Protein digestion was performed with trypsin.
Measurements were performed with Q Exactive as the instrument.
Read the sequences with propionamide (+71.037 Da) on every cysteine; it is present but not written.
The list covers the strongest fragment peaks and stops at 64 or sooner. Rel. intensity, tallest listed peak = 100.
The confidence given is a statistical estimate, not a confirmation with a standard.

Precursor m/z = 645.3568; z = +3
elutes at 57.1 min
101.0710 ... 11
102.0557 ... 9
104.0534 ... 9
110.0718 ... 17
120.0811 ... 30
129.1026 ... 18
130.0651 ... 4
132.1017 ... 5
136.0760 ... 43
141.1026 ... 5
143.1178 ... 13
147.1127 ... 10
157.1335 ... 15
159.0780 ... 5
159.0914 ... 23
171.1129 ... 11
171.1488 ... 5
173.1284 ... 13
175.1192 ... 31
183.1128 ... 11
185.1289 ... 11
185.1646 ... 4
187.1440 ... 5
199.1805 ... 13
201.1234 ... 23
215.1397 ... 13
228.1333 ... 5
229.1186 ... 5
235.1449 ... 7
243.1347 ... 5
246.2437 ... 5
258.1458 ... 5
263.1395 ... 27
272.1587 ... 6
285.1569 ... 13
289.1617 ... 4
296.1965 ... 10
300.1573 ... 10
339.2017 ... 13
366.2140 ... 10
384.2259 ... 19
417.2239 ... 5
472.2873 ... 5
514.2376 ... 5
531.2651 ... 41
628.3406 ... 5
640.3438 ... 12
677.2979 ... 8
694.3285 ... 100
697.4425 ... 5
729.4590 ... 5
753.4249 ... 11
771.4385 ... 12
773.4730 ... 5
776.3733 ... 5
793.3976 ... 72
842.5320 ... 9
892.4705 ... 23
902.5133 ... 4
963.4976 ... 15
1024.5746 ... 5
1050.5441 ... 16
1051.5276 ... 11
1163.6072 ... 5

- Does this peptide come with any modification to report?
  None.

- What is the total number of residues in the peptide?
  It has 17 residues.

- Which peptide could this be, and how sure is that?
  {"LSLWTGLLSAVVYNQNR": "secure"}

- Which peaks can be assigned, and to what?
  immonium Q (101.0710) | immonium Y (136.0760) | internal GL-CO (143.1178) | internal TG (159.0780) | immonium W (159.0914) | internal GL (171.1129) | a2+ (173.1284) | y1+ (175.1192) | b2-H2O+ (183.1128) | b2+ (201.1234) | internal VY-CO (235.1449) | internal SAV (258.1458) | internal VY (263.1395) | internal TGL (272.1587) | y2+ (289.1617) | b3-H2O+ (296.1965) | y3+ (417.2239) | y4-NH3+ (514.2376) | y4+ (531.2651) | b6-H2O+ (640.3438) | y5-NH3+ (677.2979) | y5+ (694.3285) | b7-H2O+ (753.4249) | b7+ (771.4385) | y6-NH3+ (776.3733) | y6+ (793.3976) | y7+ (892.4705) | y8+ (963.4976) | b10-H2O+ (1024.5746) | y9+ (1050.5441) | y10+ (1163.6072)